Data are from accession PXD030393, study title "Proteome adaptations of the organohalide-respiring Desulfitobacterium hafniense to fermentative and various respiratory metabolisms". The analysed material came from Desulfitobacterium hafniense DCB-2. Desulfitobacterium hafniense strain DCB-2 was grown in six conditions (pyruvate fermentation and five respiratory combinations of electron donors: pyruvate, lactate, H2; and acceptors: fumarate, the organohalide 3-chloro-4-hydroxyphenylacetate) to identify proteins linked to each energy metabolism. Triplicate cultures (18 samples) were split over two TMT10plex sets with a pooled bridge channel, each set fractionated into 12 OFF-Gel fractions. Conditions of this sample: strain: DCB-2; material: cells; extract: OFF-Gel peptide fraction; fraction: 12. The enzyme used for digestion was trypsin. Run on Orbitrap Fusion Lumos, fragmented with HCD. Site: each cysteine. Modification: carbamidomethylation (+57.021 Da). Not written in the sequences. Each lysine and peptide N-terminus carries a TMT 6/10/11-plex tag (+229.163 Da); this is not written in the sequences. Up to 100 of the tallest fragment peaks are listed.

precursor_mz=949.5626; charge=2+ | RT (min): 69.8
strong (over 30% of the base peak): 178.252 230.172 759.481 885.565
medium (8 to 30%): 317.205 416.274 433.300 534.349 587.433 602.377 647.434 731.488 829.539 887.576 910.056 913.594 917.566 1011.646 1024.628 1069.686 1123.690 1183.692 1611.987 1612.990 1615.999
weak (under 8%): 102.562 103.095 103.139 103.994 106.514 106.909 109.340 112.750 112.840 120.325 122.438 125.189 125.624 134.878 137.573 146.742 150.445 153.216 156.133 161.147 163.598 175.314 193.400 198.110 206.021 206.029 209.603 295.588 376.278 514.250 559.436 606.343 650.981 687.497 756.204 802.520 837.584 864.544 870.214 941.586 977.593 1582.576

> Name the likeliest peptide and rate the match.
- KGDM[Oxidation]VM[Oxidation]VITGK (confidence 99%)

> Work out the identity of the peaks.
230.172 cleaved tag, 376.278 y1, 416.274 y2-NH3, 433.300 y2, 534.349 y3, 559.436 a1, 587.433 b1, 647.434 y4, 731.488 a3, 759.481 b3, 829.539 y6-CH4SO, 917.566 precursor-CH4SO(2+), 941.586 b5-CH4SO

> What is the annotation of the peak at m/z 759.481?
m/z 759.481, ion b3, the first 3 residues (KGD), charge 1+.